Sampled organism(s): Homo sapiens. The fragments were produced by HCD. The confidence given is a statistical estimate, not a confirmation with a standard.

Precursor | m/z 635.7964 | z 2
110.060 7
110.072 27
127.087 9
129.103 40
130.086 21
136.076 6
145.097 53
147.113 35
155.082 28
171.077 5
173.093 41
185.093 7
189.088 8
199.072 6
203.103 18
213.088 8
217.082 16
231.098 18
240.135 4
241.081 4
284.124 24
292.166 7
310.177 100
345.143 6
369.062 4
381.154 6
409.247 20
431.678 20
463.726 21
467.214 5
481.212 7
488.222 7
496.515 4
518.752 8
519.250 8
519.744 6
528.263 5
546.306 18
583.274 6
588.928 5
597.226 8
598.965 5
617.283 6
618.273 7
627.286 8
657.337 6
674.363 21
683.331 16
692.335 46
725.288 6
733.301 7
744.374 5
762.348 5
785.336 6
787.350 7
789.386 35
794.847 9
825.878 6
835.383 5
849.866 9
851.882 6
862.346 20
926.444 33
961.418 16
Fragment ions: {"y1 +K": 147.113, "y2 +Y": 310.177, "y3 +V": 409.247, "y4 +H": 546.306, "y5 +Q": 674.363, "y6 +D": 789.386, "y7 +H": 926.444, "y7^2+": 463.726, "b2 +SE": 217.082, "b3 +Q": 345.143, "b5 +HD": 597.226, "b6 +Q": 725.288, "b7 +H": 862.346, "b7^2+": 431.678, "b8 +V": 961.418, "b8^2+": 481.212, "y1-H2O": 129.103, "y1-NH3": 130.086, "y2-H2O": 292.166, "y5-NH3": 657.337, "y8-H2O^2+": 518.752, "y8-NH3^2+": 519.250, "y9-H2O^2+": 583.274, "b2-H2O": 199.072, "a2": 189.088, "precursor-NH3^2+": 627.286, "int QHD": 381.154, "Imm-H": 110.072, "Imm-Y": 136.076}
Matches: {"SEQHDQHVYK": 0.99}
Modified residues: none | Molecular formula: C54H79N17O19 | Calculated mass: 1269.5738 Da | Precursor mass error: +3.5 ppm | Explained intensity: 57% | Bond coverage: 8 of 9 | From protein: Small RNA 2'-O-methyltransferase (HENMT1, Q5T8I9) | Protein's organism: Homo sapiens | Precursor neutral mass: 1269.578 Da